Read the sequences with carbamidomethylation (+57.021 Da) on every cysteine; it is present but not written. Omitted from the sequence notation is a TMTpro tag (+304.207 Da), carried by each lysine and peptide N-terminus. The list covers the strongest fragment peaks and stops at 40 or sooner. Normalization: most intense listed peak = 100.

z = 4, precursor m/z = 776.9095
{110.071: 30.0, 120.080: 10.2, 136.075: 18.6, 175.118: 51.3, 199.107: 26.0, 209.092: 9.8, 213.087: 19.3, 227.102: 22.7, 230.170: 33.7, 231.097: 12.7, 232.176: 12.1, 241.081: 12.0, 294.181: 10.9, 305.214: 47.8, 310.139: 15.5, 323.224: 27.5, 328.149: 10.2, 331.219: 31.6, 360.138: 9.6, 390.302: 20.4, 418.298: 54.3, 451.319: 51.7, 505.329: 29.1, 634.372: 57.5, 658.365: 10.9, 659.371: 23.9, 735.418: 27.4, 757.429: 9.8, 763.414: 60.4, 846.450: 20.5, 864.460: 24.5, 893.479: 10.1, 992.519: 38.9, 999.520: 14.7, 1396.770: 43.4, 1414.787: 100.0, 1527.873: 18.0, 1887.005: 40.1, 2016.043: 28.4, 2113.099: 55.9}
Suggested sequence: ISEETQPETEELPPVAHGVPITDRR
Certainty: near certain
Modifications: only the fixed ones
Formula: C128[13C]7H219N35[15N]2O46
Monoisotopic mass: 3103.6110 Da
Backbone bonds with an ion: 15 of 24
Organism: Mus musculus
Observed mass: 3103.609 Da
Stretches of unproven order: P14-V19, P20-D23
Peak labels:
  110.071 immonium H
  175.118 y1
  199.107 PE-CO internal
  209.092 PE-H2O internal
  213.087 ET-H2O internal
  227.102 PE internal
  231.097 ET internal
  294.181 PPV internal
  305.214 intact tag
  310.139 PET-H2O internal
  328.149 PET internal
  331.219 y2
  360.138 EET internal
  390.302 a1
  418.298 b1
  505.329 b2
  634.372 b3
  659.371 y12++
  735.418 a4
  757.429 y6
  763.414 b4
  846.450 b5-H2O
  864.460 b5
  893.479 y16++
  992.519 b6
  999.520 y18-H2O++
  1396.770 y13-H2O
  1414.787 y13
  1527.873 y14
  1887.005 y17
  2016.043 y18
  2113.099 y19

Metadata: Sample source (organism): Mus musculus. Protein cleavage by trypsin. Instrument of acquisition: Orbitrap Fusion Lumos.